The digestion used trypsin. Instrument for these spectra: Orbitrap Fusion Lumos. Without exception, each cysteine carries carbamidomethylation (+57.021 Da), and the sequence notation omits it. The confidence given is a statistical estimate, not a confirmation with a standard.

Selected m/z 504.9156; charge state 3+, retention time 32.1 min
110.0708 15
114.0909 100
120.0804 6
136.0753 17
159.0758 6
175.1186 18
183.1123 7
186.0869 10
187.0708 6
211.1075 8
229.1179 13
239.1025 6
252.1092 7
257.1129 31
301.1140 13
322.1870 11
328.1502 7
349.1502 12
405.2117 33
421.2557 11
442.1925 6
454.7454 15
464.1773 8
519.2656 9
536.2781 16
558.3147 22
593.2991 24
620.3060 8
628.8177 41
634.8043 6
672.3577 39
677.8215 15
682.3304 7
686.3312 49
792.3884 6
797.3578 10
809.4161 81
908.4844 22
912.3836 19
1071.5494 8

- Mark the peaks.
  immonium H (110.0708), a1 (114.0909), immonium F (120.0804), immonium Y (136.0753), int. DA-CO (159.0758), y1 (175.1186), int. AN (186.0869), int. DA (187.0708), a2 (229.1179), b2-H2O (239.1025), int. HN (252.1092), b2 (257.1129), int. DAN (301.1140), y2 (322.1870), b3 (328.1502), int. ANY (349.1502), y6++ (405.2117), y3 (421.2557), b4 (442.1925), y7++ (454.7454), int. DANY (464.1773), y8++ (536.2781), y4 (558.3147), y9++ (593.2991), y10-NH3++ (620.3060), y10++ (628.8177), y5 (672.3577), y11-NH3++ (677.8215), y11++ (686.3312), y6-NH3 (792.3884), y6 (809.4161), y7 (908.4844), y8 (1071.5494)

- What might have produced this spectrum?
  (+42.01)-VDANYVHNHVFR - very likely, 85% / other - long shot, 15%

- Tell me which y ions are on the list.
  y1, y2, y3, y4, y5, y6, y7, y8, y9, y10 and y11.

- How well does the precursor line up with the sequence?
  Calculated m/z: 504.9163; error: -1.3 ppm.

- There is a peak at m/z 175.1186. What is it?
  m/z 175.1186 is labelled y1, which refers to the last residue (R), charge 1+.